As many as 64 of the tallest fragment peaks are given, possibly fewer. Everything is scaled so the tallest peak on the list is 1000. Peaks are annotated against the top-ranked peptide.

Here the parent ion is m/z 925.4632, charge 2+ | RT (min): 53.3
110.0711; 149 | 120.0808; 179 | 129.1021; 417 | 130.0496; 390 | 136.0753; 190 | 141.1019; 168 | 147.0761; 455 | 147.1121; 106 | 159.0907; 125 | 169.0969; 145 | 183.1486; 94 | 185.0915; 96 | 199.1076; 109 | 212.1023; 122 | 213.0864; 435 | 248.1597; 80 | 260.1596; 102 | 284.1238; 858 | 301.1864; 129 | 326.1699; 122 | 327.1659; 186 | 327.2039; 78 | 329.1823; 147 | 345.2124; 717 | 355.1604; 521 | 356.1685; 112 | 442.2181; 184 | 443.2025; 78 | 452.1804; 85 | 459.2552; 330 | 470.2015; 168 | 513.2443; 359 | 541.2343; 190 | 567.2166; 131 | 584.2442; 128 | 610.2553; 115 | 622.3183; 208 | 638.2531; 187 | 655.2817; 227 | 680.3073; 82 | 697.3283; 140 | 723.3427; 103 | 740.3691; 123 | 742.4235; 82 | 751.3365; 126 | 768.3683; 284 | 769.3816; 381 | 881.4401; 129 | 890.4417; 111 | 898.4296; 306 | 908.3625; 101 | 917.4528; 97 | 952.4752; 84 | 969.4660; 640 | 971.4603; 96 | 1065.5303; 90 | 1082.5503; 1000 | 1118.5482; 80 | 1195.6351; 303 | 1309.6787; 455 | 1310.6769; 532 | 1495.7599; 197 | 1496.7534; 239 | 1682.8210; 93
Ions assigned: Imm-F at 120.0808, y1-H2O at 129.1021, Imm-Y at 136.0753, a2 at 141.1019, y1 at 147.1121, Imm-W at 159.0907, b2 at 169.0969, internal PD-CO at 185.0915, internal PT at 199.1076, internal NP at 212.1023, internal PD at 213.0864, y2 at 248.1597, b3 at 284.1238, a4 at 327.1659, y3-H2O at 327.2039, y3 at 345.2124, b4 at 355.1604, y4 at 459.2552, internal PDAW at 470.2015, a5 at 513.2443, b5 at 541.2343, internal PDAWN at 584.2442, y5 at 622.3183, b6-NH3 at 638.2531, b6 at 655.2817, internal PDAWNI at 697.3283, a7 at 740.3691, b7-NH3 at 751.3365, b7 at 768.3683, y6 at 769.3816, y7 at 898.4296, y8 at 969.4660, y9-NH3 at 1065.5303, y9 at 1082.5503, y10 at 1195.6351, y11 at 1309.6787, y11 13C at 1310.6769, y12 at 1495.7599, y12 13C at 1496.7534
Peptide: APDAWNILAEFYNPTK [confident]
Mass error: +3.9 ppm; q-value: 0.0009; Protein: Bifunctional 3'-phosphoadenosine 5'-phosphosulfate synthase-like (LOC103517628, A0A3Q0JAI0); Protein's organism: Diaphorina citri; Observed mass: 1848.912 Da; Residues the ladder does not order: A1-P2

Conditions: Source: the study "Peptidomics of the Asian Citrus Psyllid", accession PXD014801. The sample derives from Diaphorina citri. No protease digestion was performed before the peptides were measured. MS used: Orbitrap Fusion Lumos.